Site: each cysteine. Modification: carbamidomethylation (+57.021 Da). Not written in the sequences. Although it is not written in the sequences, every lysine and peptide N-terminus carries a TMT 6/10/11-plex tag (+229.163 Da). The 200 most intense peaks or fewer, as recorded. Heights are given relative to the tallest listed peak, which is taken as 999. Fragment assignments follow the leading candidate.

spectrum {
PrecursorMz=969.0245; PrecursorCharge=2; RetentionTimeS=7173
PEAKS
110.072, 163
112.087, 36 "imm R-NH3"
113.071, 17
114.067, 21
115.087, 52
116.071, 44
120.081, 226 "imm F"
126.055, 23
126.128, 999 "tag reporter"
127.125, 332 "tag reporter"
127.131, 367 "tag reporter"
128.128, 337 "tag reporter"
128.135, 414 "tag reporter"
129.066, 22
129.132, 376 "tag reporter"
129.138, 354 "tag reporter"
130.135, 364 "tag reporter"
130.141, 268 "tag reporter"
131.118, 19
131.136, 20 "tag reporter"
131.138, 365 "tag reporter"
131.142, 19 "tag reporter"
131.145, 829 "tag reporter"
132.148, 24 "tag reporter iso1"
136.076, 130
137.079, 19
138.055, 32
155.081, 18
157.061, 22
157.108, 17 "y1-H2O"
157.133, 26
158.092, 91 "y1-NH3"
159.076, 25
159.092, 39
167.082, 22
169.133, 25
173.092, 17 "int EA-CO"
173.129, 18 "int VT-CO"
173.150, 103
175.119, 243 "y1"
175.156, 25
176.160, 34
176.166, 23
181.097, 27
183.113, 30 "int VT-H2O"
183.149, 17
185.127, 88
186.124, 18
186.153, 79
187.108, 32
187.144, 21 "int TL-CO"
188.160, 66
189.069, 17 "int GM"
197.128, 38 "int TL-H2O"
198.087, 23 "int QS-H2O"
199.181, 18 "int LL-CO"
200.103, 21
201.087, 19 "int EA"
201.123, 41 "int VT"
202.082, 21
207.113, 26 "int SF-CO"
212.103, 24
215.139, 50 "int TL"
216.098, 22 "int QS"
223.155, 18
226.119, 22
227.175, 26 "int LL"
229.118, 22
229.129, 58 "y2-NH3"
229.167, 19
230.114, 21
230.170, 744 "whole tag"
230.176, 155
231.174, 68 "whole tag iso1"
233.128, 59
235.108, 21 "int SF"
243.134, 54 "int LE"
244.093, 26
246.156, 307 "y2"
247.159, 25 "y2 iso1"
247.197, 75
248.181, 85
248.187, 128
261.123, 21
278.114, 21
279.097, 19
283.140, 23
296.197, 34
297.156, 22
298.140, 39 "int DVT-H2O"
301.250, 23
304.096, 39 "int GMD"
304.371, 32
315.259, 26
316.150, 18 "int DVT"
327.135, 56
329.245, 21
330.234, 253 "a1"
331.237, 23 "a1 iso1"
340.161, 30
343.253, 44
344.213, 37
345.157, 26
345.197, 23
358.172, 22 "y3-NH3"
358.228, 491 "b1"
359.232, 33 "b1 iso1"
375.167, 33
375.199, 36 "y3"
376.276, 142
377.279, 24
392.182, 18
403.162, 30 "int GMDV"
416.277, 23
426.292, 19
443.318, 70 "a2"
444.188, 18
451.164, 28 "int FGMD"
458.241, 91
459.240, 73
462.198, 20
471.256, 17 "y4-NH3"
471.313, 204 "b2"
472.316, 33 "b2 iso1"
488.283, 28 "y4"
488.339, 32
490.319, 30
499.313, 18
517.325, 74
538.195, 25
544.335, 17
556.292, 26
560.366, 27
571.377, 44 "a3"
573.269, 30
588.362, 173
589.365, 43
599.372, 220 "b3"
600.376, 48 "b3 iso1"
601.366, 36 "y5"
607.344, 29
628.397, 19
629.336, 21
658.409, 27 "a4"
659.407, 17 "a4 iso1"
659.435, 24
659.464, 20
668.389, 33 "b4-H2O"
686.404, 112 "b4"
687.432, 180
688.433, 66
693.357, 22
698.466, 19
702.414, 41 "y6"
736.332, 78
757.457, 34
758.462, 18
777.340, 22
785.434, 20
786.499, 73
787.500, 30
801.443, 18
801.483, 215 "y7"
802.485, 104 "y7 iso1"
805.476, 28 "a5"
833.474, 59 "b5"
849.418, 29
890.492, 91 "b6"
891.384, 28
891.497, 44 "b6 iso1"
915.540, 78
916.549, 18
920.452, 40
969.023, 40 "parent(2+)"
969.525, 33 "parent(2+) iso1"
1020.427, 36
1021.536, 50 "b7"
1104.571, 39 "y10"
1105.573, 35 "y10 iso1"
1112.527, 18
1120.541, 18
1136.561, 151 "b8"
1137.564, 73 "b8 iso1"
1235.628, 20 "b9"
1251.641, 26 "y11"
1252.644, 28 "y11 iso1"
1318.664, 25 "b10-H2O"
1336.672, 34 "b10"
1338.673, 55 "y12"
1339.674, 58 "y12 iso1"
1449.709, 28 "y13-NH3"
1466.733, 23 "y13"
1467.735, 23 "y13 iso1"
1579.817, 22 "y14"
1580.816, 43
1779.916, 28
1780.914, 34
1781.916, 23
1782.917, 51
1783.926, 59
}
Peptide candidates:
- QLQSFGMDVTLLEAR (99%)
Formula: C82[13C]4H142N21[15N]O26S
Theoretical neutral mass: 1936.0291 Da
Precursor error: +2.8 ppm
Bonds covered: 14 of 14
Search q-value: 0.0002
Taxon: Homo sapiens

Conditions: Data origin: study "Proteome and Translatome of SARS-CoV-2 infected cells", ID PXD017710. Species: Homo sapiens. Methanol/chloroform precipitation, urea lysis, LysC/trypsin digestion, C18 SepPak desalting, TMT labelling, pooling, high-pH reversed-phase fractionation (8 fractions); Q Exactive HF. Conditions of this sample: run type: fraction series; material: cells; fraction: 5. The proteins had been digested by trypsin. Run on Q Exactive HF, fragmented with HCD.